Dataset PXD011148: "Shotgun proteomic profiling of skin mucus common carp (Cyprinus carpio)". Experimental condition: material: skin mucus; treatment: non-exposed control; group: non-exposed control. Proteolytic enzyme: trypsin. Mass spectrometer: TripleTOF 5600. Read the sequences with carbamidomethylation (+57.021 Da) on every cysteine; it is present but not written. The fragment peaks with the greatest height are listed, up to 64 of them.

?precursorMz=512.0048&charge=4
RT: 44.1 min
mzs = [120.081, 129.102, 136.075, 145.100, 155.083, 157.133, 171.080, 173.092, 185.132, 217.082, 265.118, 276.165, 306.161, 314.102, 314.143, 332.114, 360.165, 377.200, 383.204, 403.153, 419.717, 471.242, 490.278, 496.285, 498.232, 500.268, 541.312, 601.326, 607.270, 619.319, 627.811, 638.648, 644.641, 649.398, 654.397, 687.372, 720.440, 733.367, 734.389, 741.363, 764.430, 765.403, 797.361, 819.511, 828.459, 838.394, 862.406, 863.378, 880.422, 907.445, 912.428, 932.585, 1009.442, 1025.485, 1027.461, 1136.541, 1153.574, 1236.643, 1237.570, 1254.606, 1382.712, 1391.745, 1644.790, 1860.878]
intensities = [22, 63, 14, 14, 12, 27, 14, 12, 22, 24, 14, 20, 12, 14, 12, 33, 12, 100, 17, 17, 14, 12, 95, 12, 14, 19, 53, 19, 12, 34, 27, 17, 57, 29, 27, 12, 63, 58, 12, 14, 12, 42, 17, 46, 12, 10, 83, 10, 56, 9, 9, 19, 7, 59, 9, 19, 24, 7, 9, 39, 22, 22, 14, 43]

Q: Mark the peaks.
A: 306.161: y2 | 377.200: y3 | 490.278: y4 | 619.319: y5 | 733.367: y6 | 862.406: y7 | 1025.485: y8 | 1153.574: y9 | 1254.606: y10 | 627.811: y10++ | 1382.712: y11 | 765.403: y12++ | 1644.790: y13 | 880.422: y14++ | 1860.878: y15 | 644.641: y16+++ | 185.132: b2 | 360.165: y3-NH3 | 1136.541: y9-NH3 | 1237.570: y10-NH3 | 157.133: a2 | 155.083: int(AT-H2O) | 173.092: int(AT) | 217.082: int(TD) | 120.081: imm F | 136.075: imm Y

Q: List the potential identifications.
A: LATDDFKTKYENELAMR [confident, 99%]

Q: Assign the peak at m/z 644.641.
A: What appears at m/z 644.641 is y16+++, namely the last 16 residues (ATDDFKTKYENELAMR), charge 3+.

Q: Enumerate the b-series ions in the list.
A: b2.

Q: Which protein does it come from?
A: Keratin 15 (LOC109051528, A0A8C2KGD9), residues 193 to 209 (shared; other genes: 1).